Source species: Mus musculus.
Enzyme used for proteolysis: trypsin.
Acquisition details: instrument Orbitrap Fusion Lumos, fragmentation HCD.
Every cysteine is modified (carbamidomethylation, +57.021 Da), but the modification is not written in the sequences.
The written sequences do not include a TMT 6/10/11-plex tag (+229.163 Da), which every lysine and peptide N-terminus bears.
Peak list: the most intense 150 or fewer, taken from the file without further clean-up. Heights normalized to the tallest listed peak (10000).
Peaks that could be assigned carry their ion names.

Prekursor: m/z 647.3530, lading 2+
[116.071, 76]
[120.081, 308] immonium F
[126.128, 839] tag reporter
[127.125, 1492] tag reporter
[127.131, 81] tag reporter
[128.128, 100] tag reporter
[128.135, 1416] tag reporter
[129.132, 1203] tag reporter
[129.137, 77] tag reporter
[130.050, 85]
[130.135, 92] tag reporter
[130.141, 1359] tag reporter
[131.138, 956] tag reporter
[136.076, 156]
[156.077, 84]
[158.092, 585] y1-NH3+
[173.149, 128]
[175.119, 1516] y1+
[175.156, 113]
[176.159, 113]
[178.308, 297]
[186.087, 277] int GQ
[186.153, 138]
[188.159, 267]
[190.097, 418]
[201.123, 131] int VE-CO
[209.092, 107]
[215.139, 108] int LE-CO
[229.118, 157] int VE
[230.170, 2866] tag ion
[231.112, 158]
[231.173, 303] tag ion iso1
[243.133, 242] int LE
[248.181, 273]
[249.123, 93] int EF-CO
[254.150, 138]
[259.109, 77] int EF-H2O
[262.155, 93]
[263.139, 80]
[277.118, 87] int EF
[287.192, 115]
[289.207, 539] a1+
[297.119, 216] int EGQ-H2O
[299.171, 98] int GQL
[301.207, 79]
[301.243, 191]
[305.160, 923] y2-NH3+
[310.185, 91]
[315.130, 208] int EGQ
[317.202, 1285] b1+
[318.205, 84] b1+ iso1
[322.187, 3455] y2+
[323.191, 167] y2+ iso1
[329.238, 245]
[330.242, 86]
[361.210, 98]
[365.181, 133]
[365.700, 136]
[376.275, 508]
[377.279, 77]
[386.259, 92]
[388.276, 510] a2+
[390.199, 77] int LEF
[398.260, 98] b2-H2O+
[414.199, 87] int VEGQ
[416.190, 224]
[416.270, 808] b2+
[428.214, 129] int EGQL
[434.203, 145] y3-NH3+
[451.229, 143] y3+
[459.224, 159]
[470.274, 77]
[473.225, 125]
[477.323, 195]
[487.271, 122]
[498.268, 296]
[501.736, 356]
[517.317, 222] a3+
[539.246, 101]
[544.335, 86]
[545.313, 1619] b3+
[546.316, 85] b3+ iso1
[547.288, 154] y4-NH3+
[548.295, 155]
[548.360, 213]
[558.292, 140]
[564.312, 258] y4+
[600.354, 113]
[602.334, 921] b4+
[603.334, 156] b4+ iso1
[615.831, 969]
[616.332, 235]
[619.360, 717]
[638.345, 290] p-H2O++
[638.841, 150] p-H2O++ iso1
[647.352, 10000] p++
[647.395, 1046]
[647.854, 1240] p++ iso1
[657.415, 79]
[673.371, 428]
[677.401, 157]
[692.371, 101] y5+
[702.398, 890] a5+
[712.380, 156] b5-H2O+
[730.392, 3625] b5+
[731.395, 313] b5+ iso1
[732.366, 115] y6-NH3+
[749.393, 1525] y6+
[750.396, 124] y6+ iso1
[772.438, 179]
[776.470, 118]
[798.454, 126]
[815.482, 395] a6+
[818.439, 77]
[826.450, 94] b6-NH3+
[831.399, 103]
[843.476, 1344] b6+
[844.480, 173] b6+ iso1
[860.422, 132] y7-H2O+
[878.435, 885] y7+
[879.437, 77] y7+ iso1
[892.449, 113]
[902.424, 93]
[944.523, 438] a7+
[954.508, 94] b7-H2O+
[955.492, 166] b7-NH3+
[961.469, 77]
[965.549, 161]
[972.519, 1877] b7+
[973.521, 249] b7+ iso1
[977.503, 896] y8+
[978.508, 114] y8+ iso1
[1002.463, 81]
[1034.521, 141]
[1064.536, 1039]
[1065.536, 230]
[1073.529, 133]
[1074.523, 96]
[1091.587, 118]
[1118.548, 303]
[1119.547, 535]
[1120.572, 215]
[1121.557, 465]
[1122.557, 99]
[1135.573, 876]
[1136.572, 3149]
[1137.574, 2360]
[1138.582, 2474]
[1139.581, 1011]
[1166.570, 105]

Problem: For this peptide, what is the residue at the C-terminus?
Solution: R, arginine.

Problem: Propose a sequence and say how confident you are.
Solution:
- SVEGQLEFR | 0.99

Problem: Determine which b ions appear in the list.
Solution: b1, b2, b3, b4, b5, b6 and b7.